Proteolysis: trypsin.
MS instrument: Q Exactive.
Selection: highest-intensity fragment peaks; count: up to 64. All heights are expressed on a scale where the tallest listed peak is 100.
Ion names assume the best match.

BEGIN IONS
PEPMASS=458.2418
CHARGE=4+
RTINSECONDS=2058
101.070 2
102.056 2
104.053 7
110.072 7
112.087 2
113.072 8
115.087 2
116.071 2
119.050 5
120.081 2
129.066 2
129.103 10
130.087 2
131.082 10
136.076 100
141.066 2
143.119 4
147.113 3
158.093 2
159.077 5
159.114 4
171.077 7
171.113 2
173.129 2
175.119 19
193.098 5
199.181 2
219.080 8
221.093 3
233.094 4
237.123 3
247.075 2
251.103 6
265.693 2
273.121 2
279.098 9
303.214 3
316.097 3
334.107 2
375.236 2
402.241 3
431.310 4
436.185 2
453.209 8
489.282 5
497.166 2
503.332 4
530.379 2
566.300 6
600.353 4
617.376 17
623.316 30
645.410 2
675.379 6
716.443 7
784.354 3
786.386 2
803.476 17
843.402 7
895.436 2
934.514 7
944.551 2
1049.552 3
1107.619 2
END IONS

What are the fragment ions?
136.076 -> imm. Y, 175.119 -> y1, 110.072 -> imm. H, 431.310 -> y3, 303.214 -> y2, 530.379 -> y4, 199.181 -> a2, 944.551 -> y8, 265.693 -> y4^2+, 645.410 -> y5, 1107.619 -> y9, 158.093 -> y1-NH3, 112.087 -> imm. R-NH3, 102.056 -> imm. E, 497.166 -> DEDH internal

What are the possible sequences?
ILDEDHYGLEDVKKR (prob. 99%)
Looks chimeric with: GTYDMSVNSLRK, charge 3, m/z 457.56; its peaks: 147.113 -> y1, 159.077 -> b2, 503.332 -> y4, 617.376 -> y5, 716.443 -> y6, 803.476 -> y7, 934.514 -> y8